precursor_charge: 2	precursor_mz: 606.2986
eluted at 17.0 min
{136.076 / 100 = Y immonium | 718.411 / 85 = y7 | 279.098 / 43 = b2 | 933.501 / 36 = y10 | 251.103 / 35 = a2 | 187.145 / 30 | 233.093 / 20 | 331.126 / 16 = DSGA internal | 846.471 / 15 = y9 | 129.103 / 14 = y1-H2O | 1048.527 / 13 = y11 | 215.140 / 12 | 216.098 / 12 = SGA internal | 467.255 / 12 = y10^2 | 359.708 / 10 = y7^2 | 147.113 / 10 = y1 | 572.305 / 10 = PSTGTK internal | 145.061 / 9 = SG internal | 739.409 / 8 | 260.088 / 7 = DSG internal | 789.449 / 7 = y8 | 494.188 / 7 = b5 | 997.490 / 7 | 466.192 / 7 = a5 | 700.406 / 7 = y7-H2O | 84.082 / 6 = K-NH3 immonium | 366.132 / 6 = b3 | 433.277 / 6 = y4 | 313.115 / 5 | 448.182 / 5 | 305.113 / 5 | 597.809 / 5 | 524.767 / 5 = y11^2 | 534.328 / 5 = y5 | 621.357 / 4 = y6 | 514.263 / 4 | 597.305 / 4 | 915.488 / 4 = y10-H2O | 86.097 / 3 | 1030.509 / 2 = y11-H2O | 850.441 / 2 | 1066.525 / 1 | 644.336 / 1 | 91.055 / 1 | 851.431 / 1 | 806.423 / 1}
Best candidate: YDSGAPSTGTKK, 99%
Modifications: none
Precursor error: -0.3 ppm
Share of listed intensity explained: 81%
Bond coverage: 9 of 11
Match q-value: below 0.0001
Source protein: Nuclear receptor corepressor 2 (Ncor2, Q9WU42)
Taxon: Mus musculus
Measured neutral mass: 1210.583 Da

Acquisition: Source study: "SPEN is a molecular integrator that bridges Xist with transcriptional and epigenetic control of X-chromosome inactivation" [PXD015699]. The biological material was derived from Mus musculus. Digestion: trypsin. Recorded with HCD fragmentation (instrument: Q Exactive HF-X).